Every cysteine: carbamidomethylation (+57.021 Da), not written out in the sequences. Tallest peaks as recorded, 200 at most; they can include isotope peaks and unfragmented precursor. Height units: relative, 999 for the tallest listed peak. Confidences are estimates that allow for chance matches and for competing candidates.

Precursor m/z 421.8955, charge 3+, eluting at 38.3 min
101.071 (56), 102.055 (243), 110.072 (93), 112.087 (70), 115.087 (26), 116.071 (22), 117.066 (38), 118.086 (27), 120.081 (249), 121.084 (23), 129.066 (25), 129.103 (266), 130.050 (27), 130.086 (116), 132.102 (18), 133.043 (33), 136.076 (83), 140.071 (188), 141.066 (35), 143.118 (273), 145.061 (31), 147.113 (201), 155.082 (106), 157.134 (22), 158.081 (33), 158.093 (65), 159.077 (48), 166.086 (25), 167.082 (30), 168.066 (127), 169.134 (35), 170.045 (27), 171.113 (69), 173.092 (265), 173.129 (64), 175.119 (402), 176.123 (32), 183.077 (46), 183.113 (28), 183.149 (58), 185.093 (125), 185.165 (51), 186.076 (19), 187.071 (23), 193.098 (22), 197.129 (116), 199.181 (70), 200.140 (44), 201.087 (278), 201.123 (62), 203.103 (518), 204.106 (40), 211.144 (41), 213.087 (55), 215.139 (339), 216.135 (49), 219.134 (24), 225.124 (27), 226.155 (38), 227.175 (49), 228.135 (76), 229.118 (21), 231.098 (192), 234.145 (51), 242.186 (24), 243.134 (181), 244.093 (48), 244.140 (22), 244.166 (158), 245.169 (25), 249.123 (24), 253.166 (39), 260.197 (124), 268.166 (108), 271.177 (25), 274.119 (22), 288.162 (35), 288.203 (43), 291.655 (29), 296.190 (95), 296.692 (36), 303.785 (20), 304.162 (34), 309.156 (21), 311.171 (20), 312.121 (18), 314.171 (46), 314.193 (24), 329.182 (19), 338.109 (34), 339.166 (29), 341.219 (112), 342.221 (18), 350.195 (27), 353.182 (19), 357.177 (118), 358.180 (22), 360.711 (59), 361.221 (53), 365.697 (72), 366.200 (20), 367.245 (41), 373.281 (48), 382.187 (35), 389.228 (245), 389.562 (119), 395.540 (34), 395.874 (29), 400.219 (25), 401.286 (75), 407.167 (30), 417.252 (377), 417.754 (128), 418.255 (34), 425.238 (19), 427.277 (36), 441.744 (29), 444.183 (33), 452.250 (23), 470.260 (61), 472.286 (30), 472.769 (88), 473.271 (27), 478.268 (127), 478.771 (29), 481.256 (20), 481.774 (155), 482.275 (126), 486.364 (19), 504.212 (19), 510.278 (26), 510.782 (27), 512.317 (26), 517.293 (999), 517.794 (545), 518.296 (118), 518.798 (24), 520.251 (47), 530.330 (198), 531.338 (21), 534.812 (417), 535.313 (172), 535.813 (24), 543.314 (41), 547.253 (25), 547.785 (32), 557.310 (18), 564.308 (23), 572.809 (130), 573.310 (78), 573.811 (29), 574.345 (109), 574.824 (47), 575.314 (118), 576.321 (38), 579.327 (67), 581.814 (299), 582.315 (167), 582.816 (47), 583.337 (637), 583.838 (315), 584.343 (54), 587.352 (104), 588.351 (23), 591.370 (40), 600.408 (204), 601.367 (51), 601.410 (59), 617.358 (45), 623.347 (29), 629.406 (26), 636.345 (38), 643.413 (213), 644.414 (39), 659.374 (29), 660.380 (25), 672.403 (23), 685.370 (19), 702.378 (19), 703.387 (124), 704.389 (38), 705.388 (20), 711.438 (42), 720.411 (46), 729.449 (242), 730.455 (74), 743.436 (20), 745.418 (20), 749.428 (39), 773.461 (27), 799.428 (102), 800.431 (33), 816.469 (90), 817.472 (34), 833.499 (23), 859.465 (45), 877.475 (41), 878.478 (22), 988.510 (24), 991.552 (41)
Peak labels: y1 = 175.119 | y4 = 591.370 | y4++ = 296.190 | y5 = 720.411 | y5++ = 360.711 | y6 = 833.499 | y6++ = 417.252 | y7++ = 481.774 | y8++ = 517.293 | y9++ = 581.814 | b2 = 231.098 | y1-NH3 = 158.093 | y2-NH3 = 314.193 | y3-NH3 = 427.277 | y4-NH3 = 574.345 | y5-NH3 = 703.387 | y6-NH3 = 816.469 | y7-H2O++ = 472.769 | y9-H2O++ = 572.809 | b2-H2O = 213.087 | a2 = 203.103 | internal AEL = 314.171 | immonium E = 102.055 | immonium R-NH3 = 112.087 | immonium F = 120.081 | immonium F isotope = 121.084 | y1 isotope = 176.123 | a2 isotope = 204.106 | y4++ isotope = 296.692 | y6++ isotope = 417.754 | y6++ 2nd isotope = 418.255 | y7-H2O++ isotope = 473.271 | y7++ isotope = 482.275 | y8++ isotope = 517.794 | y8++ 2nd isotope = 518.296 | y8++ 3rd isotope = 518.798 | y9-H2O++ isotope = 573.310 | y9-H2O++ 2nd isotope = 573.811 | y9++ isotope = 582.315 | y9++ 2nd isotope = 582.816 | y5-NH3 isotope = 704.389 | y5-NH3 2nd isotope = 705.388 | y6-NH3 isotope = 817.472
Top hit: TEAELEFLRR
Assignment confidence: 99%
PTMs: none; Mass error: +2.2 ppm; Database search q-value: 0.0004; Measured neutral mass: 1262.665 Da

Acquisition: The sample derives from Actinia fragacea. Proteins were digested with trypsin. Measured on Q Exactive HF (HCD).